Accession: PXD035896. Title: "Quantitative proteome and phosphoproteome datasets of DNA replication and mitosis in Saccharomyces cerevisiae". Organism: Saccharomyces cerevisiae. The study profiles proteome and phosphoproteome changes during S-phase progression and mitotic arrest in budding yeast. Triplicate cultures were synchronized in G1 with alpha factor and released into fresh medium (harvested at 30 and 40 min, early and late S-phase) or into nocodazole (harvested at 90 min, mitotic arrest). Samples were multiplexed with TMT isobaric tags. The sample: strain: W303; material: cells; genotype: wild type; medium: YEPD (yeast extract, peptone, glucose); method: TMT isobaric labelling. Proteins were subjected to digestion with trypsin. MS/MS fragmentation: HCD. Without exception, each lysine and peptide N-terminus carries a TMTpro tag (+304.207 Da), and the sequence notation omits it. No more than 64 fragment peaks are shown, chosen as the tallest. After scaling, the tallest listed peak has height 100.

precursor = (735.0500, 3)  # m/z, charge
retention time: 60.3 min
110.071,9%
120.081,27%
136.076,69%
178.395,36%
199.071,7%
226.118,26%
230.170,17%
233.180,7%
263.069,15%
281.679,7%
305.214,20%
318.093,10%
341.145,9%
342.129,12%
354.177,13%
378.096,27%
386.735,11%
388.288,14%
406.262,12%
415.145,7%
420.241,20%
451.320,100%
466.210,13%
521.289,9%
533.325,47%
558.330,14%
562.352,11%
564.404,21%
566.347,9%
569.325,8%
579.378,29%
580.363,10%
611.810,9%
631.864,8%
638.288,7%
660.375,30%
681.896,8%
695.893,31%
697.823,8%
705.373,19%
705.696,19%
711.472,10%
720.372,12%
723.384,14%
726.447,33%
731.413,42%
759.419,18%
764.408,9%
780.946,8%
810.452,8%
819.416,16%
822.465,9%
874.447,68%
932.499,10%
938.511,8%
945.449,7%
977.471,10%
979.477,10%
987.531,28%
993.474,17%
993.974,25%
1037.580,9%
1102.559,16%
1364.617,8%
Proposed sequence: DLPEDIDM(+15.99)DLFQK, probability 0.99
Modified residues: oxidation on M8
Theoretical neutral mass: 2202.1375 Da
Share of listed intensity explained: 40%
Neutral mass: 2202.128 Da
Fragment matches: Imm-F (120.081), y(2)-NH3 2+ (281.679), tag ion (305.214), int. PED (342.129), int. DM(+15.99)D (378.096), b(1) (420.241), y(1) (451.320), b(2) (533.325), y(2)-NH3 (562.352), y(2) (579.378), y(3) (726.447), b(4) (759.419), b(5) (874.447), b(6) (987.531), b(7) (1102.559), b(9) (1364.617)